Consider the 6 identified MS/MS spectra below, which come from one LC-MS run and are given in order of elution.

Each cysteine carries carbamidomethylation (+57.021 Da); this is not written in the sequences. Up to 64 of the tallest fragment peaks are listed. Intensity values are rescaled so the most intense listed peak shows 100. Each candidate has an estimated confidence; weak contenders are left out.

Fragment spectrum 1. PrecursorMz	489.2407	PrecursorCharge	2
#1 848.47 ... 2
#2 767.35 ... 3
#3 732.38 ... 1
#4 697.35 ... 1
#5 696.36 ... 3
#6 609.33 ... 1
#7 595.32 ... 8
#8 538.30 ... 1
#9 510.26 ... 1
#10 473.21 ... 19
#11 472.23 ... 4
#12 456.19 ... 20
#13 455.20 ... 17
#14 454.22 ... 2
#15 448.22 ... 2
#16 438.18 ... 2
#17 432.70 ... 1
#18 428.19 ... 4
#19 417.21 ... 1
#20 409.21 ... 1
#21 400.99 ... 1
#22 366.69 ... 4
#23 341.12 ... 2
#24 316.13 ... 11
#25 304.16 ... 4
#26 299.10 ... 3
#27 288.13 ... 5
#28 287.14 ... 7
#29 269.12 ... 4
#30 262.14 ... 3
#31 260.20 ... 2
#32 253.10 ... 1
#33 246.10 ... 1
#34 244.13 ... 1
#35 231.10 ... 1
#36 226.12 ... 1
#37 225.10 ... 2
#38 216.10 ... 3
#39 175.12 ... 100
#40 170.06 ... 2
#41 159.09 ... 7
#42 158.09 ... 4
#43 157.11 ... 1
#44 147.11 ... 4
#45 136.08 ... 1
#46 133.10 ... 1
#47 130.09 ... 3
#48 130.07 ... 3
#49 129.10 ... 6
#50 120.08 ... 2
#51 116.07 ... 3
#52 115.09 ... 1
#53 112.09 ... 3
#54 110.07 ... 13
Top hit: GSHSVTFDK (confidence 0.90)
Peak labels:
#1 848.47 ... 2 ?
#2 767.35 ... 3 ?
#3 732.38 ... 1 ?
#4 697.35 ... 1 ?
#5 696.36 ... 3 y6
#6 609.33 ... 1 y5
#7 595.32 ... 8 ?
#8 538.30 ... 1 ?
#9 510.26 ... 1 y4
#10 473.21 ... 19 ?
#11 472.23 ... 4 ?
#12 456.19 ... 20 ?
#13 455.20 ... 17 ?
#14 454.22 ... 2 ?
#15 448.22 ... 2 ?
#16 438.18 ... 2 ?
#17 432.70 ... 1 ?
#18 428.19 ... 4 ?
#19 417.21 ... 1 y7++
#20 409.21 ... 1 y3
#21 400.99 ... 1 ?
#22 366.69 ... 4 ?
#23 341.12 ... 2 ?
#24 316.13 ... 11 ?
#25 304.16 ... 4 ?
#26 299.10 ... 3 ?
#27 288.13 ... 5 ?
#28 287.14 ... 7 ?
#29 269.12 ... 4 ?
#30 262.14 ... 3 y2
#31 260.20 ... 2 ?
#32 253.10 ... 1 ?
#33 246.10 ... 1 ?
#34 244.13 ... 1 y2-H2O
#35 231.10 ... 1 ?
#36 226.12 ... 1 ?
#37 225.10 ... 2 ?
#38 216.10 ... 3 ?
#39 175.12 ... 100 ?
#40 170.06 ... 2 ?
#41 159.09 ... 7 ?
#42 158.09 ... 4 ?
#43 157.11 ... 1 ?
#44 147.11 ... 4 y1
#45 136.08 ... 1 ?
#46 133.10 ... 1 ?
#47 130.09 ... 3 y1-NH3
#48 130.07 ... 3 ?
#49 129.10 ... 6 y1-H2O
#50 120.08 ... 2 imm F
#51 116.07 ... 3 ?
#52 115.09 ... 1 ?
#53 112.09 ... 3 ?
#54 110.07 ... 13 imm H

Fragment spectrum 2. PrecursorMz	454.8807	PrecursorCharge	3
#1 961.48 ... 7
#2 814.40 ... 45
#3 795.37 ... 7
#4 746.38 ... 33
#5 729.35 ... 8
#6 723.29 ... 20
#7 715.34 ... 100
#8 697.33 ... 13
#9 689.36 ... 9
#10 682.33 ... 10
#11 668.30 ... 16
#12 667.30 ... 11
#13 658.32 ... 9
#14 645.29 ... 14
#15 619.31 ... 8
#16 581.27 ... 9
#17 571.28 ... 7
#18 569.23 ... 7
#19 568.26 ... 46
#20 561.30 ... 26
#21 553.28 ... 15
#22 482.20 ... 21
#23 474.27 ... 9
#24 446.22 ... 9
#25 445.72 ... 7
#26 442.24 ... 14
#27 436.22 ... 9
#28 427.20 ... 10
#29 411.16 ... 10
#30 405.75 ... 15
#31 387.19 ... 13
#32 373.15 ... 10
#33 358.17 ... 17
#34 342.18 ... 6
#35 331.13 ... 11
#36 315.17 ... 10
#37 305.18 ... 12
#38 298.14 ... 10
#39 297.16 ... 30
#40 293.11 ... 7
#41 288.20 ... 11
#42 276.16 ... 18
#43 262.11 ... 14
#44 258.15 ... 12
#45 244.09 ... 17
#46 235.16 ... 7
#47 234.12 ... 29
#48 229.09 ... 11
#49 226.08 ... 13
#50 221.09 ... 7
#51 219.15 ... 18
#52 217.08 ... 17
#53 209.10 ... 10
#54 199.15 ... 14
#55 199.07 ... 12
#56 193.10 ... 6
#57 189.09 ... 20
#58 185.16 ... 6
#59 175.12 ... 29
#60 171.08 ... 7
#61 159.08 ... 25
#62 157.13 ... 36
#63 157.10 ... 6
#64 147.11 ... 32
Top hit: ASENFVGSEHASK (confidence 0.99)
Peak labels:
#1 961.48 ... 7 y9
#2 814.40 ... 45 y8
#3 795.37 ... 7 ?
#4 746.38 ... 33 ?
#5 729.35 ... 8 ?
#6 723.29 ... 20 ?
#7 715.34 ... 100 y7
#8 697.33 ... 13 y7-H2O
#9 689.36 ... 9 ?
#10 682.33 ... 10 ?
#11 668.30 ... 16 ?
#12 667.30 ... 11 ?
#13 658.32 ... 9 y6
#14 645.29 ... 14 ?
#15 619.31 ... 8 ?
#16 581.27 ... 9 ?
#17 571.28 ... 7 y5
#18 569.23 ... 7 ?
#19 568.26 ... 46 ?
#20 561.30 ... 26 ?
#21 553.28 ... 15 y5-H2O
#22 482.20 ... 21 ?
#23 474.27 ... 9 ?
#24 446.22 ... 9 ?
#25 445.72 ... 7 ?
#26 442.24 ... 14 y4
#27 436.22 ... 9 ?
#28 427.20 ... 10 ?
#29 411.16 ... 10 internal GSEH
#30 405.75 ... 15 ?
#31 387.19 ... 13 ?
#32 373.15 ... 10 ?
#33 358.17 ... 17 y7++
#34 342.18 ... 6 ?
#35 331.13 ... 11 internal SEN
#36 315.17 ... 10 ?
#37 305.18 ... 12 y3
#38 298.14 ... 10 ?
#39 297.16 ... 30 ?
#40 293.11 ... 7 ?
#41 288.20 ... 11 ?
#42 276.16 ... 18 ?
#43 262.11 ... 14 ?
#44 258.15 ... 12 ?
#45 244.09 ... 17 ?
#46 235.16 ... 7 ?
#47 234.12 ... 29 ?
#48 229.09 ... 11 ?
#49 226.08 ... 13 ?
#50 221.09 ... 7 ?
#51 219.15 ... 18 ?
#52 217.08 ... 17 ?
#53 209.10 ... 10 ?
#54 199.15 ... 14 ?
#55 199.07 ... 12 ?
#56 193.10 ... 6 ?
#57 189.09 ... 20 ?
#58 185.16 ... 6 ?
#59 175.12 ... 29 ?
#60 171.08 ... 7 ?
#61 159.08 ... 25 b2
#62 157.13 ... 36 ?
#63 157.10 ... 6 ?
#64 147.11 ... 32 y1

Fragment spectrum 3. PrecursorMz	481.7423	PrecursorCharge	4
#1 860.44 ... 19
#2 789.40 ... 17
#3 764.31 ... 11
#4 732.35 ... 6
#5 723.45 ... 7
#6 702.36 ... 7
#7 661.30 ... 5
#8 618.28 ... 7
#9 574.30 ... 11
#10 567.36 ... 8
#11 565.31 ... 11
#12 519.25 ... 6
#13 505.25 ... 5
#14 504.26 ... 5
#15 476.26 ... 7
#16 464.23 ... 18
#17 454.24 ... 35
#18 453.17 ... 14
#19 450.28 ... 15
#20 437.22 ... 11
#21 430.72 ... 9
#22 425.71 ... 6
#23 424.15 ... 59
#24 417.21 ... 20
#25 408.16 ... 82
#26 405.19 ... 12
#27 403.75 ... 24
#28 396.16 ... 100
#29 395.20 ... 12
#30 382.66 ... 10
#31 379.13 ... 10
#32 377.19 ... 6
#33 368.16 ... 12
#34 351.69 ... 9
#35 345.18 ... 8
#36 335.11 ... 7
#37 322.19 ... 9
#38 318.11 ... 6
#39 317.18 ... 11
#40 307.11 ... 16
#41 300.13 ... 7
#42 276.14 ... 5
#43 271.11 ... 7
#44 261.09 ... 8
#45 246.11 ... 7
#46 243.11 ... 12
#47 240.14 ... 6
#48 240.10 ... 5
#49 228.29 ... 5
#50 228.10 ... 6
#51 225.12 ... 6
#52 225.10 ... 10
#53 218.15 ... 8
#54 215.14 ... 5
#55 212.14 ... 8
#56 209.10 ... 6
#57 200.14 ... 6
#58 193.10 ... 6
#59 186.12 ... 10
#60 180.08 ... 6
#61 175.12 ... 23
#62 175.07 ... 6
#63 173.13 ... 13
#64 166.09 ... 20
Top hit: VM(+15.99)KQYGQNVASHDFRK (confidence 0.90)
Peak labels:
#1 860.44 ... 19 y7
#2 789.40 ... 17 y6
#3 764.31 ... 11 ?
#4 732.35 ... 6 ?
#5 723.45 ... 7 ?
#6 702.36 ... 7 y5
#7 661.30 ... 5 ?
#8 618.28 ... 7 ?
#9 574.30 ... 11 ?
#10 567.36 ... 8 ?
#11 565.31 ... 11 y4
#12 519.25 ... 6 ?
#13 505.25 ... 5 ?
#14 504.26 ... 5 ?
#15 476.26 ... 7 ?
#16 464.23 ... 18 ?
#17 454.24 ... 35 ?
#18 453.17 ... 14 ?
#19 450.28 ... 15 y3
#20 437.22 ... 11 ?
#21 430.72 ... 9 y7++
#22 425.71 ... 6 ?
#23 424.15 ... 59 ?
#24 417.21 ... 20 ?
#25 408.16 ... 82 ?
#26 405.19 ... 12 ?
#27 403.75 ... 24 ?
#28 396.16 ... 100 ?
#29 395.20 ... 12 y6++
#30 382.66 ... 10 ?
#31 379.13 ... 10 ?
#32 377.19 ... 6 ?
#33 368.16 ... 12 ?
#34 351.69 ... 9 y5++
#35 345.18 ... 8 ?
#36 335.11 ... 7 ?
#37 322.19 ... 9 ?
#38 318.11 ... 6 ?
#39 317.18 ... 11 ?
#40 307.11 ... 16 ?
#41 300.13 ... 7 ?
#42 276.14 ... 5 ?
#43 271.11 ... 7 ?
#44 261.09 ... 8 ?
#45 246.11 ... 7 ?
#46 243.11 ... 12 ?
#47 240.14 ... 6 ?
#48 240.10 ... 5 ?
#49 228.29 ... 5 ?
#50 228.10 ... 6 ?
#51 225.12 ... 6 ?
#52 225.10 ... 10 ?
#53 218.15 ... 8 ?
#54 215.14 ... 5 ?
#55 212.14 ... 8 ?
#56 209.10 ... 6 ?
#57 200.14 ... 6 ?
#58 193.10 ... 6 ?
#59 186.12 ... 10 ?
#60 180.08 ... 6 ?
#61 175.12 ... 23 ?
#62 175.07 ... 6 ?
#63 173.13 ... 13 ?
#64 166.09 ... 20 ?

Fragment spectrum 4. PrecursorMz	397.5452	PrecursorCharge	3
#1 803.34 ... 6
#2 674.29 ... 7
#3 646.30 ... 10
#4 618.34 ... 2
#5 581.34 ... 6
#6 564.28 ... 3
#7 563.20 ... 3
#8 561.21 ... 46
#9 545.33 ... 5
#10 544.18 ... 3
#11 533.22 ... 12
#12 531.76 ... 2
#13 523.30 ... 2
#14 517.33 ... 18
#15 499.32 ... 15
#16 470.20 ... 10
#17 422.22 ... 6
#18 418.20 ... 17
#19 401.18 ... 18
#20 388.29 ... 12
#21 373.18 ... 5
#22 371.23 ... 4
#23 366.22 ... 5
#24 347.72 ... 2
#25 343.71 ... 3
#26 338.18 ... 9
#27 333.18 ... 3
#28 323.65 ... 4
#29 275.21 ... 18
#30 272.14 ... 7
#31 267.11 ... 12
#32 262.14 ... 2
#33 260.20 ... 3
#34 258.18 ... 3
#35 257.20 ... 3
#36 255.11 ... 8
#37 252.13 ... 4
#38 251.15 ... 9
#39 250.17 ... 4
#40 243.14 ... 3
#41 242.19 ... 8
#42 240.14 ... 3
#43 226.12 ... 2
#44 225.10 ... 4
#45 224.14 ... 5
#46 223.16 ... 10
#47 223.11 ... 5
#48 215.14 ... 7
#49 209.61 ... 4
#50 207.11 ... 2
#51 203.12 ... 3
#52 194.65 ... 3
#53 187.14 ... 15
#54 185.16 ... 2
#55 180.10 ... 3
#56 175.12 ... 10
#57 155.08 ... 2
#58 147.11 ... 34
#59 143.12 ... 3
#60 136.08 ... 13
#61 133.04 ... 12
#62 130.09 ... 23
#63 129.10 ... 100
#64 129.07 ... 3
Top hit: DRECIELKK (confidence 0.99)
Peak labels:
#1 803.34 ... 6 b6
#2 674.29 ... 7 b5
#3 646.30 ... 10 a5
#4 618.34 ... 2 ?
#5 581.34 ... 6 ?
#6 564.28 ... 3 ?
#7 563.20 ... 3 ?
#8 561.21 ... 46 b4
#9 545.33 ... 5 ?
#10 544.18 ... 3 b4-NH3
#11 533.22 ... 12 a4
#12 531.76 ... 2 ?
#13 523.30 ... 2 ?
#14 517.33 ... 18 y4
#15 499.32 ... 15 y4-H2O
#16 470.20 ... 10 ?
#17 422.22 ... 6 ?
#18 418.20 ... 17 ?
#19 401.18 ... 18 b3
#20 388.29 ... 12 y3
#21 373.18 ... 5 a3
#22 371.23 ... 4 internal ELK
#23 366.22 ... 5 ?
#24 347.72 ... 2 ?
#25 343.71 ... 3 ?
#26 338.18 ... 9 ?
#27 333.18 ... 3 ?
#28 323.65 ... 4 ?
#29 275.21 ... 18 y2
#30 272.14 ... 7 b2
#31 267.11 ... 12 ?
#32 262.14 ... 2 ?
#33 260.20 ... 3 ?
#34 258.18 ... 3 y2-NH3
#35 257.20 ... 3 y2-H2O
#36 255.11 ... 8 b2-NH3
#37 252.13 ... 4 ?
#38 251.15 ... 9 ?
#39 250.17 ... 4 y4-H2O++
#40 243.14 ... 3 ?
#41 242.19 ... 8 ?
#42 240.14 ... 3 ?
#43 226.12 ... 2 ?
#44 225.10 ... 4 ?
#45 224.14 ... 5 ?
#46 223.16 ... 10 ?
#47 223.11 ... 5 ?
#48 215.14 ... 7 ?
#49 209.61 ... 4 ?
#50 207.11 ... 2 ?
#51 203.12 ... 3 ?
#52 194.65 ... 3 y3++
#53 187.14 ... 15 ?
#54 185.16 ... 2 ?
#55 180.10 ... 3 ?
#56 175.12 ... 10 ?
#57 155.08 ... 2 ?
#58 147.11 ... 34 y1
#59 143.12 ... 3 ?
#60 136.08 ... 13 ?
#61 133.04 ... 12 imm C(cam)
#62 130.09 ... 23 y1-NH3
#63 129.10 ... 100 y1-H2O
#64 129.07 ... 3 ?

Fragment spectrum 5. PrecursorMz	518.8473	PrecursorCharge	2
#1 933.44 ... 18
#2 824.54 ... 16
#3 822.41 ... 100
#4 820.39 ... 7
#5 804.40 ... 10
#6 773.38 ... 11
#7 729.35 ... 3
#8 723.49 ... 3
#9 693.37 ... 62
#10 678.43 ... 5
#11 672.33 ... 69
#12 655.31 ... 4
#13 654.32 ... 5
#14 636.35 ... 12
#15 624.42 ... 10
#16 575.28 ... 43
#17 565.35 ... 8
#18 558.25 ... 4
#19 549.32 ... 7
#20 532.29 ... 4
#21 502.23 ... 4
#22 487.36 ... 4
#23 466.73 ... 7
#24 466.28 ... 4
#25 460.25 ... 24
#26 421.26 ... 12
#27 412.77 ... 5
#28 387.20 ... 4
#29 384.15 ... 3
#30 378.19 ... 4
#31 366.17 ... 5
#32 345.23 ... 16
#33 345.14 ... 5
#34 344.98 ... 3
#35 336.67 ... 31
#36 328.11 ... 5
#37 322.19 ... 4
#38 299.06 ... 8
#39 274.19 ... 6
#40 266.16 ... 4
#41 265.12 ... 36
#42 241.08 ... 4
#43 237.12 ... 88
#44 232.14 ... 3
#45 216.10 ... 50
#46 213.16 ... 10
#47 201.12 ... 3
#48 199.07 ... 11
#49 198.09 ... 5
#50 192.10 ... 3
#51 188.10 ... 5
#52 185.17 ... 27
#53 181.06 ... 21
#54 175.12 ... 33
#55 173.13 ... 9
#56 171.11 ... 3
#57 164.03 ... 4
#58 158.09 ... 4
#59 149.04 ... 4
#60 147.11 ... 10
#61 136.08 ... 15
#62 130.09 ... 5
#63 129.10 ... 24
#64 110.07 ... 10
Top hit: LVTVHKVLK (confidence 0.90)
Peak labels:
#1 933.44 ... 18 ?
#2 824.54 ... 16 y7
#3 822.41 ... 100 ?
#4 820.39 ... 7 ?
#5 804.40 ... 10 ?
#6 773.38 ... 11 ?
#7 729.35 ... 3 ?
#8 723.49 ... 3 y6
#9 693.37 ... 62 ?
#10 678.43 ... 5 b6
#11 672.33 ... 69 ?
#12 655.31 ... 4 ?
#13 654.32 ... 5 ?
#14 636.35 ... 12 ?
#15 624.42 ... 10 y5
#16 575.28 ... 43 ?
#17 565.35 ... 8 ?
#18 558.25 ... 4 ?
#19 549.32 ... 7 ?
#20 532.29 ... 4 ?
#21 502.23 ... 4 ?
#22 487.36 ... 4 y4
#23 466.73 ... 7 ?
#24 466.28 ... 4 ?
#25 460.25 ... 24 ?
#26 421.26 ... 12 ?
#27 412.77 ... 5 y7++
#28 387.20 ... 4 ?
#29 384.15 ... 3 ?
#30 378.19 ... 4 ?
#31 366.17 ... 5 ?
#32 345.23 ... 16 ?
#33 345.14 ... 5 ?
#34 344.98 ... 3 ?
#35 336.67 ... 31 ?
#36 328.11 ... 5 ?
#37 322.19 ... 4 ?
#38 299.06 ... 8 ?
#39 274.19 ... 6 ?
#40 266.16 ... 4 ?
#41 265.12 ... 36 ?
#42 241.08 ... 4 ?
#43 237.12 ... 88 ?
#44 232.14 ... 3 ?
#45 216.10 ... 50 ?
#46 213.16 ... 10 b2
#47 201.12 ... 3 ?
#48 199.07 ... 11 ?
#49 198.09 ... 5 ?
#50 192.10 ... 3 ?
#51 188.10 ... 5 ?
#52 185.17 ... 27 a2
#53 181.06 ... 21 ?
#54 175.12 ... 33 ?
#55 173.13 ... 9 ?
#56 171.11 ... 3 ?
#57 164.03 ... 4 ?
#58 158.09 ... 4 ?
#59 149.04 ... 4 ?
#60 147.11 ... 10 y1
#61 136.08 ... 15 ?
#62 130.09 ... 5 y1-NH3
#63 129.10 ... 24 y1-H2O
#64 110.07 ... 10 imm H
Probably mixed in: SQEGSQFVR, charge 2, m/z 519.25; its peaks: y1 175.12, b2 216.10, y2 274.19, b3 345.14, y3 421.26, y5 636.35, y6 693.37, y7 822.41

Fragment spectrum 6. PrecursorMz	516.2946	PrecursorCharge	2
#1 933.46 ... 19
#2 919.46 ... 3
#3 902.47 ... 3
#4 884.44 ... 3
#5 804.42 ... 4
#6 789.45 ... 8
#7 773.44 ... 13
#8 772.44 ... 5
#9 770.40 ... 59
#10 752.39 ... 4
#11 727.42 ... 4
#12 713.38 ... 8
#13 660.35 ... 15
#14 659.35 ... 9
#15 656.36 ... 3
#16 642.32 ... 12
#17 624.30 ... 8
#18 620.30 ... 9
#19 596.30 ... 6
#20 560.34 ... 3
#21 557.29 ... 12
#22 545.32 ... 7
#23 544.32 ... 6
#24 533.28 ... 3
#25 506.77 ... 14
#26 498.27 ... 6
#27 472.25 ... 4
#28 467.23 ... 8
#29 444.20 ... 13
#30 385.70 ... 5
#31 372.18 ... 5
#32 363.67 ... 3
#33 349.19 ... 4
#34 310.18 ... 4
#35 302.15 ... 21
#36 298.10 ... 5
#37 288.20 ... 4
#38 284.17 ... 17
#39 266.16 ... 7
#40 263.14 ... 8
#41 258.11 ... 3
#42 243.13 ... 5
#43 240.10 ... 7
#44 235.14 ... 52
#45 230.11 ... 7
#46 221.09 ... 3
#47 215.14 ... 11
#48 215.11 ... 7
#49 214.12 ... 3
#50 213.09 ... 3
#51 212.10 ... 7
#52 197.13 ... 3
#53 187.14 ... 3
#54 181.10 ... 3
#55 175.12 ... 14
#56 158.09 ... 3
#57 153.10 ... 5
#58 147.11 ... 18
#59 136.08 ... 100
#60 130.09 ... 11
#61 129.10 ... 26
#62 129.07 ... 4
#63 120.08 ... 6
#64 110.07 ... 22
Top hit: LETQLQTAK (confidence 0.90)
Peak labels:
#1 933.46 ... 19 ?
#2 919.46 ... 3 ?
#3 902.47 ... 3 ?
#4 884.44 ... 3 ?
#5 804.42 ... 4 ?
#6 789.45 ... 8 y7
#7 773.44 ... 13 ?
#8 772.44 ... 5 ?
#9 770.40 ... 59 ?
#10 752.39 ... 4 ?
#11 727.42 ... 4 ?
#12 713.38 ... 8 b6
#13 660.35 ... 15 ?
#14 659.35 ... 9 ?
#15 656.36 ... 3 ?
#16 642.32 ... 12 ?
#17 624.30 ... 8 ?
#18 620.30 ... 9 ?
#19 596.30 ... 6 ?
#20 560.34 ... 3 y5
#21 557.29 ... 12 ?
#22 545.32 ... 7 ?
#23 544.32 ... 6 ?
#24 533.28 ... 3 ?
#25 506.77 ... 14 ?
#26 498.27 ... 6 ?
#27 472.25 ... 4 b4
#28 467.23 ... 8 ?
#29 444.20 ... 13 ?
#30 385.70 ... 5 ?
#31 372.18 ... 5 ?
#32 363.67 ... 3 ?
#33 349.19 ... 4 ?
#34 310.18 ... 4 ?
#35 302.15 ... 21 ?
#36 298.10 ... 5 ?
#37 288.20 ... 4 ?
#38 284.17 ... 17 ?
#39 266.16 ... 7 ?
#40 263.14 ... 8 ?
#41 258.11 ... 3 ?
#42 243.13 ... 5 b2
#43 240.10 ... 7 ?
#44 235.14 ... 52 ?
#45 230.11 ... 7 ?
#46 221.09 ... 3 ?
#47 215.14 ... 11 a2
#48 215.11 ... 7 ?
#49 214.12 ... 3 ?
#50 213.09 ... 3 ?
#51 212.10 ... 7 ?
#52 197.13 ... 3 ?
#53 187.14 ... 3 ?
#54 181.10 ... 3 ?
#55 175.12 ... 14 ?
#56 158.09 ... 3 ?
#57 153.10 ... 5 ?
#58 147.11 ... 18 y1
#59 136.08 ... 100 ?
#60 130.09 ... 11 y1-NH3
#61 129.10 ... 26 y1-H2O
#62 129.07 ... 4 ?
#63 120.08 ... 6 ?
#64 110.07 ... 22 ?
Probably mixed in: VYGGVLCHK, charge 2, m/z 516.77; its peaks: b2 263.14, y2 284.17, y3 444.20, y4 557.29, y7 770.40, y8 933.46

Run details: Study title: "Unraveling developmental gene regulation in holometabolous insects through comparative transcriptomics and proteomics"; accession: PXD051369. The sample was prepared from Bombyx mori. Experimental condition: material: whole animal; time: egg, freshly laid (white); stage: egg. The peptides come from proteins digested with trypsin. The fragmentation method was HCD, and the measurements were made on Orbitrap Exploris 480.